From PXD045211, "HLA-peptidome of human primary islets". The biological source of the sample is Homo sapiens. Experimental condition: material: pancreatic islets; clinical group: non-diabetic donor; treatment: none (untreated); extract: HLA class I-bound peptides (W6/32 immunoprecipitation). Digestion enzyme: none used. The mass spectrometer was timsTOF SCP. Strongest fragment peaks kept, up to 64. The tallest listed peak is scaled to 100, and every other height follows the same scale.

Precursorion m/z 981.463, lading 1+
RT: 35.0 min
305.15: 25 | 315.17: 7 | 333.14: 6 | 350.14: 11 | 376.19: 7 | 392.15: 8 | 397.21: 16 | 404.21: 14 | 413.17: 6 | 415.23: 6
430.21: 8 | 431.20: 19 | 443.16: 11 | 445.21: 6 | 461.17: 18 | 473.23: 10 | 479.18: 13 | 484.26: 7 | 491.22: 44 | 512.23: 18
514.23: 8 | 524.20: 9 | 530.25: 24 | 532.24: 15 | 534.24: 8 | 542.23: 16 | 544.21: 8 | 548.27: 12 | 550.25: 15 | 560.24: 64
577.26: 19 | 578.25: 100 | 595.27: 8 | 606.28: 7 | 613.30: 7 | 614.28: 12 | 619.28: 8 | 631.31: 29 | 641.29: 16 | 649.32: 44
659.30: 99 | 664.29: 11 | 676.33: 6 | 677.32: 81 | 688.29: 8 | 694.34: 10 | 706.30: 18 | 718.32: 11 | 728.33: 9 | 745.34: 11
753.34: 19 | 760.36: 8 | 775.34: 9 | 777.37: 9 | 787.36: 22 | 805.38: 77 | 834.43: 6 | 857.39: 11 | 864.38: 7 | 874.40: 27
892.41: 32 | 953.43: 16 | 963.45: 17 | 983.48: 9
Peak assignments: 305.15 -> y3; 315.17 -> internal SVQ; 350.14 -> internal FDS; 376.19 -> b3; 392.15 -> internal EFD; 404.21 -> y4; 473.23 -> y5-H2O; 479.18 -> internal EFDS; 491.22 -> b4; 550.25 -> a5; 560.24 -> b5-H2O; 578.25 -> b5; 606.28 -> y6; 649.32 -> a6; 659.30 -> b6-H2O; 677.32 -> b6; 753.34 -> y7; 777.37 -> a7; 787.36 -> b7-H2O; 805.38 -> b7; 864.38 -> y8-H2O; 874.40 -> b8-H2O; 892.41 -> b8; 963.45 -> p-H2O
Proposed peptide: VEFDSVQSA (prob. 0.99)
Chemical formula: C42H64N10O17; Share of listed intensity explained: 62%; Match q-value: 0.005; Protein match: Heterogeneous nuclear ribonucleoprotein L (HNRNPL, P14866); Protein positions: 236-244; Order not fixed by the main ion series: V1-E2